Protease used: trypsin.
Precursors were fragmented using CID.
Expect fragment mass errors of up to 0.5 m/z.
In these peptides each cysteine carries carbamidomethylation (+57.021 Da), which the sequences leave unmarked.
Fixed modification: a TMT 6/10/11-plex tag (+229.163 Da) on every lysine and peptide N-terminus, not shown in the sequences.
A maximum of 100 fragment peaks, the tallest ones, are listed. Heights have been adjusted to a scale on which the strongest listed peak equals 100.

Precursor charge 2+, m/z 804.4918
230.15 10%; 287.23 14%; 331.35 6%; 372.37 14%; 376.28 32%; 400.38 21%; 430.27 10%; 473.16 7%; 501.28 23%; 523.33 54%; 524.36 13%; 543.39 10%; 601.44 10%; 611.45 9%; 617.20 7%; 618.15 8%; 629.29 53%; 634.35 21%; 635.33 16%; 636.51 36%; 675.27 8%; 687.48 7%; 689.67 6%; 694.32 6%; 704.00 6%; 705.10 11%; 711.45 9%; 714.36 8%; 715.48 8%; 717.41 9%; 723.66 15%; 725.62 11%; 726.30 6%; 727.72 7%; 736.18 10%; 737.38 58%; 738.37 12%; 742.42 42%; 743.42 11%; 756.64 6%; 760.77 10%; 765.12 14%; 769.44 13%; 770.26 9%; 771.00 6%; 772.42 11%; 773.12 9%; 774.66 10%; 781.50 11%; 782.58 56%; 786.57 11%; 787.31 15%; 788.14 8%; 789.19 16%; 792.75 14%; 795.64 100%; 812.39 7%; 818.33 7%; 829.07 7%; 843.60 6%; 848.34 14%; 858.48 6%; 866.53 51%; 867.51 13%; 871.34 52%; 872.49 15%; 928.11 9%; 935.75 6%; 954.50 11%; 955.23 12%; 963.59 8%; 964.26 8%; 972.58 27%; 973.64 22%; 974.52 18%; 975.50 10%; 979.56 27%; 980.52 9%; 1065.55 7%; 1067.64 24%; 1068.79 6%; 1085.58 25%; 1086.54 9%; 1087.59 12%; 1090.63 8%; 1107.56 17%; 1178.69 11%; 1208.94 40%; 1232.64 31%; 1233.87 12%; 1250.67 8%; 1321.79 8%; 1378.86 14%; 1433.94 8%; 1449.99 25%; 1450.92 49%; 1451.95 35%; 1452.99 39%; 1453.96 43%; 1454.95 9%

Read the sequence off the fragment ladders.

The precursor ion at m/z 804.4918 carries charge 2+, so its neutral mass is 1606.969 Da.

Series: y; read from: C-terminus; start: water plus a proton (19.018):
y1 376.28: +357.26 = K(+229.16)
y2 523.33: +147.05 = F
y3 636.51: +113.18 = L/I
y4 737.38: +100.87 = T
y5 866.53: +129.15 = E
y6 979.56: +113.03 = L/I
y7 1107.56: +128.00 = Q
y9 1321.79: +214.23 = a gap (could be D + V, or L/I + T, in either order)
The last y ion falls 286.19 short of MH+, which corresponds to G with the terminal +229.16

From a start of one proton (1.007), the b ions read from the N-terminal end:
b1 287.23: +286.22 = G with the terminal +229.16
b2 400.38: +113.15 = L/I
b3 501.28: +100.90 = T
b4 629.29: +128.01 = Q
b5 742.42: +113.13 = L/I
b6 871.34: +128.92 = E
b7 972.58: +101.24 = T
b8 1085.58: +113.00 = L/I
b9 1232.64: +147.06 = F
From the last b ion to the whole peptide (MH+, less water): 357.33 = K(+229.16)

Sequence matched: GLTQIETLFK (theoretical mass 1606.970 Da). Caveat: nothing in these steps tells L from I.

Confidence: 0.99
Peak annotations:
- b1, 287.23
- y1, 376.28
- b2, 400.38
- a3, 473.16
- b3, 501.28
- y2, 523.33
- y2+i, 524.36
- a4, 601.44
- b4, 629.29
- y3, 636.51
- y4, 737.38
- y4+i, 738.37
- b5, 742.42
- b5+i, 743.42
- parent-H2O^2, 795.64
- y5, 866.53
- y5+i, 867.51
- b6, 871.34
- b6+i, 872.49
- b7-H2O, 954.50
- b7, 972.58
- y6, 979.56
- y6+i, 980.52
- b8-H2O, 1067.64
- b8-H2O+i, 1068.79
- b8, 1085.58
- b8+i, 1086.54
- y7-NH3, 1090.63
- y7, 1107.56
- b9, 1232.64
- y9, 1321.79